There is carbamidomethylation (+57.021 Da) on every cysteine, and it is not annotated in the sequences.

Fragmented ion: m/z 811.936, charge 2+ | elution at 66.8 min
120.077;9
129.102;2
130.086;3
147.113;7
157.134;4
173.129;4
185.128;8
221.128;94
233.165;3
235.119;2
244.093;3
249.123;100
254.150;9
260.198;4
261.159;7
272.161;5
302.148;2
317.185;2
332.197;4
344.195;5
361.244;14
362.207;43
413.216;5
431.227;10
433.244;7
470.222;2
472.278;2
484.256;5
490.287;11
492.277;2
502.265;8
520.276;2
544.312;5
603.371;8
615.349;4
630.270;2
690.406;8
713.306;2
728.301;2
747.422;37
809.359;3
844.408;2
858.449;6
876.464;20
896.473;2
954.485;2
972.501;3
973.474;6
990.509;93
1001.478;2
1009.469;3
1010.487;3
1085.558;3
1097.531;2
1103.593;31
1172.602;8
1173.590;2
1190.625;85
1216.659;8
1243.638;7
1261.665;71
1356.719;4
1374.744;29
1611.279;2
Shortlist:
1) TFLASINEGSLETLK: confident, 99%
Modifications: none
Calculated mass: 1621.8563 Da
Explained intensity: 84%
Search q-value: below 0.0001
From protein: Ankyrin repeat protein nuc-2 (SMACR_06722, A0A8S8ZSB0)
Protein positions: 270-284
Organism: Sordaria macrospora
Observed mass: 1621.857 Da
Ion assignments: 129.102 y1-H2O | 130.086 y1-NH3 | 147.113 y1 | 157.134 int(LA-CO) | 185.128 int(LA) | 221.128 a2 | 233.165 int(FL-CO) | 244.093 int(NE) | 249.123 b2 | 254.150 int(LAS-H2O) | 260.198 y2 | 261.159 int(FL) | 272.161 int(LAS) | 332.197 int(FLA) | 344.195 b3-H2O | 361.244 y3 | 362.207 b3 | 433.244 b4 | 472.278 y4-H2O | 490.287 y4 | 502.265 b5-H2O | 520.276 b5 | 603.371 y5 | 615.349 b6-H2O | 690.406 y6 | 747.422 y7 | 972.501 y9-H2O | 990.509 y9 | 1103.593 y10 | 1173.590 y11-NH3 | 1190.625 y11 | 1261.665 y12 | 1374.744 y13

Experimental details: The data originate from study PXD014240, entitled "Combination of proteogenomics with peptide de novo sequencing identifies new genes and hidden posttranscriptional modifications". The sample under study is from Sordaria macrospora. Recorded for this sample: strain: R19027 (wild type); genotype: wild type; genome: PRJNA391581; material: mycelium; time: 7 days; medium: BMM liquid medium; method: trypsin digestion, pH 8. Enzyme: trypsin.